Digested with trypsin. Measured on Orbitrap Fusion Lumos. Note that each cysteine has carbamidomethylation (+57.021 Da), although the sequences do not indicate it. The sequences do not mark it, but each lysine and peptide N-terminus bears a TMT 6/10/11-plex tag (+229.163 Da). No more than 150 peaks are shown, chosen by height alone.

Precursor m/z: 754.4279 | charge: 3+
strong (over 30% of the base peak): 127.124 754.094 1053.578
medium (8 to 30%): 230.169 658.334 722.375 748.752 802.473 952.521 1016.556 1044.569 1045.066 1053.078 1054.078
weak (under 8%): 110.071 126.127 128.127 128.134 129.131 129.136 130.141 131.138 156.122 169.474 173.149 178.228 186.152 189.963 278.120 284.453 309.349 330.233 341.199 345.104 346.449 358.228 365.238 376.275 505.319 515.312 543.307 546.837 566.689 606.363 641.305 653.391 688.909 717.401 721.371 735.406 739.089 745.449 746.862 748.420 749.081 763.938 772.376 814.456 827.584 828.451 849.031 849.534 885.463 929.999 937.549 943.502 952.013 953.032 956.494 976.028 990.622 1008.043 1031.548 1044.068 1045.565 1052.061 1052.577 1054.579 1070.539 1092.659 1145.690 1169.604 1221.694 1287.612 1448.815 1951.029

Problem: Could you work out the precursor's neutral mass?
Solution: With 1.00728 as the proton mass, (m/z − 1.00728) × 3 = 2260.262 Da.

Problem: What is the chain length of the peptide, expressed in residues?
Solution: 14 residues in total.

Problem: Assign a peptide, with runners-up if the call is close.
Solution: QGQDNLANVKETEK (prob. 99%)

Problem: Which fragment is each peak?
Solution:
- tag reporter, 126.127
- tag reporter, 127.124
- tag reporter, 128.127
- tag reporter, 128.134
- tag reporter, 129.131
- tag reporter, 129.136
- tag reporter, 130.141
- tag reporter, 131.138
- cleaved tag, 230.169
- a1, 330.233
- b1, 358.228
- y1, 376.275
- y2, 505.319
- a3, 515.312
- b3, 543.307
- y5^2+, 546.837
- y3, 606.363
- b4-NH3, 641.305
- y7^2+, 653.391
- b4, 658.334
- y8^2+, 688.909
- y4-H2O, 717.401
- y4, 735.406
- y9^2+, 745.449
- prec-H2O^3+, 748.420
- prec-H2O^3+ iso1, 748.752
- prec-H2O^3+ iso2, 749.081
- b10^2+, 763.938
- b5, 772.376
- y10^2+, 802.473
- b11^2+, 828.451
- b6, 885.463
- b13^2+, 943.502
- y13^2+, 952.521
- b7, 956.494
- b8, 1070.539
- y5, 1092.659
- b9, 1169.604

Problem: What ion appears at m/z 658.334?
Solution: m/z 658.334, ion b4, the first 4 residues (QGQD), charge 1+.

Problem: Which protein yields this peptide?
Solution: Endoplasmic reticulum resident protein 29 (ERP29, A0ABI8AEB0), residues 183 to 196.